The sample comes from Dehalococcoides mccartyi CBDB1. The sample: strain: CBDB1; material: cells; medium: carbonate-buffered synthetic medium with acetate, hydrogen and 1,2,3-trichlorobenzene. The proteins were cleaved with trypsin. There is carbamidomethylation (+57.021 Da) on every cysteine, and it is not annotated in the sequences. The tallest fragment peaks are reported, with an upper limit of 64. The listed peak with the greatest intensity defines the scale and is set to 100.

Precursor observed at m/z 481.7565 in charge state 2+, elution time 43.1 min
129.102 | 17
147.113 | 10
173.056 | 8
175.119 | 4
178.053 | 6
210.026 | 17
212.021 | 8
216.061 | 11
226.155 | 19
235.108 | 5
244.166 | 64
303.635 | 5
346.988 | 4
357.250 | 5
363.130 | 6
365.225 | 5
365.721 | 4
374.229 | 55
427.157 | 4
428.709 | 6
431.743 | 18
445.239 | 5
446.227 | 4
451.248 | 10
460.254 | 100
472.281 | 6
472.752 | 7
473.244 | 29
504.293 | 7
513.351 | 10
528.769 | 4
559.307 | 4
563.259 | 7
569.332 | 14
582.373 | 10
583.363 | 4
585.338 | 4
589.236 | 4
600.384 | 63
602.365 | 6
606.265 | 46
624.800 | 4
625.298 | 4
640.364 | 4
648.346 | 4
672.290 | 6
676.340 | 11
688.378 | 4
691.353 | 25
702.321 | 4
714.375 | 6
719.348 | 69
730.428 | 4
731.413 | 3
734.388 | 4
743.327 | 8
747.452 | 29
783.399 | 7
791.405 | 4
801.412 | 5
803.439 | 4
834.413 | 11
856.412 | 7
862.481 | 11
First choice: [+43.0058]-GDFSRLPK (confidence 0.90)
Chemical formula: C42H67N13O13 | Calculated monoisotopic mass: 961.4981 Da | Mass error: +0.3 ppm | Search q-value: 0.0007 | Protein match: Small ribosomal subunit protein uS2 (rpsB, Q3ZZC1) | Protein's organism: Dehalococcoides mccartyi | Measured neutral mass: 961.498 Da | Order taken from the database: none
Peaks accounted for:
129.102 | 17 (y1-H2O)
147.113 | 10 (y1)
173.056 | 8 (unknown)
175.119 | 4 (unknown)
178.053 | 6 (unknown)
210.026 | 17 (unknown)
212.021 | 8 (unknown)
216.061 | 11 (b2)
226.155 | 19 (y2-H2O)
235.108 | 5 (int(FS))
244.166 | 64 (y2)
303.635 | 5 (b5 2+)
346.988 | 4 (unknown)
357.250 | 5 (y3)
363.130 | 6 (b3)
365.225 | 5 (y6-H2O 2+)
365.721 | 4 (unknown)
374.229 | 55 (y6 2+)
427.157 | 4 (unknown)
428.709 | 6 (unknown)
431.743 | 18 (y7 2+)
445.239 | 5 (unknown)
446.227 | 4 (unknown)
451.248 | 10 (unknown)
460.254 | 100 (unknown)
472.281 | 6 (unknown)
472.752 | 7 (parent-H2O 2+)
473.244 | 29 (parent-NH3 2+)
504.293 | 7 (int(FSRL))
513.351 | 10 (y4)
528.769 | 4 (unknown)
559.307 | 4 (unknown)
563.259 | 7 (unknown)
569.332 | 14 (unknown)
582.373 | 10 (y5-H2O)
583.363 | 4 (unknown)
585.338 | 4 (unknown)
589.236 | 4 (b5-NH3)
600.384 | 63 (y5)
602.365 | 6 (unknown)
606.265 | 46 (b5)
624.800 | 4 (unknown)
625.298 | 4 (unknown)
640.364 | 4 (unknown)
648.346 | 4 (unknown)
672.290 | 6 (unknown)
676.340 | 11 (unknown)
688.378 | 4 (unknown)
691.353 | 25 (a6)
702.321 | 4 (b6-NH3)
714.375 | 6 (unknown)
719.348 | 69 (b6)
730.428 | 4 (y6-NH3)
731.413 | 3 (unknown)
734.388 | 4 (unknown)
743.327 | 8 (unknown)
747.452 | 29 (y6)
783.399 | 7 (unknown)
791.405 | 4 (unknown)
801.412 | 5 (unknown)
803.439 | 4 (unknown)
834.413 | 11 (unknown)
856.412 | 7 (unknown)
862.481 | 11 (y7)